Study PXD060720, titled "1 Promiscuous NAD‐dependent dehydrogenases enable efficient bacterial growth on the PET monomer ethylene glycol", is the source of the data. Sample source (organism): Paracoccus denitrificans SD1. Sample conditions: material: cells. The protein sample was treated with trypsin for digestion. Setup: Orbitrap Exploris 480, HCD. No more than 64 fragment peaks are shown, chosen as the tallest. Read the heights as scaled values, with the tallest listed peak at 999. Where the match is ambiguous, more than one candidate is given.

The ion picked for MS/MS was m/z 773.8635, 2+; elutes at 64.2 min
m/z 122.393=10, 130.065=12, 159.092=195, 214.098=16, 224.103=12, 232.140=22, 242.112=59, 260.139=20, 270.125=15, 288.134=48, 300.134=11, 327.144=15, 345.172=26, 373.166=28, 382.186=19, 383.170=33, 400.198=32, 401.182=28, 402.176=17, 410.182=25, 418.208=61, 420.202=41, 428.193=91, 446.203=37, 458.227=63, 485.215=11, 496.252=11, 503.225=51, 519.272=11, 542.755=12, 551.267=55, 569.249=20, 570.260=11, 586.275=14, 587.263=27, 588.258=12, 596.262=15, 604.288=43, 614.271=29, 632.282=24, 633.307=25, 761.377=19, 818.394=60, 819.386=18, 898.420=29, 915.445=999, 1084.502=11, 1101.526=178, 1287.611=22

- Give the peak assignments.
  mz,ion
159.092,immonium W
232.140,y2
242.112,b3-H2O
260.139,int. TW-CO
270.125,int. TW-H2O
288.134,int. TW
345.172,y3-H2O
373.166,int. WW
418.208,a4
420.202,y4
428.193,b4-H2O
446.203,b4
458.227,y9++
496.252,int. PGQNV
519.272,y5
542.755,y10-NH3++
551.267,y10++
604.288,a5
614.271,b5-H2O
632.282,b5
633.307,y6
761.377,y7
818.394,y8
898.420,y9-NH3
915.445,y9
1084.502,y10-NH3
1101.526,y10
1287.611,y11

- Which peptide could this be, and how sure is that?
  GTTWWPGQNVGMGR, 99%

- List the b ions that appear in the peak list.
  b4 and b5.

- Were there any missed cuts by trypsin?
  It has none.

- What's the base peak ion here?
  m/z 915.445 represents y9, namely the last 9 residues (PGQNVGMGR), charge 1+.